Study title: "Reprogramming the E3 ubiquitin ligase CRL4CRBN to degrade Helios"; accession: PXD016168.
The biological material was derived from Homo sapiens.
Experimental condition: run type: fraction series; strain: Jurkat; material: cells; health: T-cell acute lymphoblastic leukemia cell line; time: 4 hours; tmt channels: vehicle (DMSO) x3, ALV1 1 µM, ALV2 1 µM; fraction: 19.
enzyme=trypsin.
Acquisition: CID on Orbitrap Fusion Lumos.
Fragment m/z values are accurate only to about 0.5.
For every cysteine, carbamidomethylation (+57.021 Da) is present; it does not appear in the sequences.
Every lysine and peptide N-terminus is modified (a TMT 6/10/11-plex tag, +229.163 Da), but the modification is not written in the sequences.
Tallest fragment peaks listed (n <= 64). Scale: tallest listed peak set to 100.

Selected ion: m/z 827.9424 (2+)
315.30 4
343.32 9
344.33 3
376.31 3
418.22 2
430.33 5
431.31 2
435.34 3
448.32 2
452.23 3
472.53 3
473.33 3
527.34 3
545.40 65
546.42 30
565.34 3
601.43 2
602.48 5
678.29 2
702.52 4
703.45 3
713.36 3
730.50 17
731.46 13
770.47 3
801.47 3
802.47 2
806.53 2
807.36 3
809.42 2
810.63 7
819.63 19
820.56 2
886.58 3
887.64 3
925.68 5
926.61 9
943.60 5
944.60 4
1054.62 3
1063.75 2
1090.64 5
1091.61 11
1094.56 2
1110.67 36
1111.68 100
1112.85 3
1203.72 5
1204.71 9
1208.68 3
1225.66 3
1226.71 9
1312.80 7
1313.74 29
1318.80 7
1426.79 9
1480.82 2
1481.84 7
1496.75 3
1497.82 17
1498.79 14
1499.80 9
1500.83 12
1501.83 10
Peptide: LSDGQVGGFINYR
Posterior probability: 0.99
Chemical formula: C71[13C]4H116N19[15N]O22
Precursor mass error: +1.5 ppm
Explained intensity: 40%
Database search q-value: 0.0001
From protein: Centromere-associated protein E (CENPE, Q02224)
Position in protein: 272-284
Protein's organism: Homo sapiens
Peak annotations: 315.30 a1 | 343.32 b1 | 430.33 b2 | 435.34 y3-NH3 | 452.23 y3 | 545.40 b3 | 546.42 b3 M+1 | 565.34 y4 | 602.48 b4 | 702.52 a5 | 713.36 b5-NH3 | 730.50 b5 | 809.42 y7-NH3 | 886.58 b7 | 926.61 b8-NH3 | 943.60 b8 | 1090.64 b9 | 1110.67 y10 | 1203.72 b10 | 1208.68 y11-NH3 | 1225.66 y11 | 1312.80 y12 | 1480.82 b12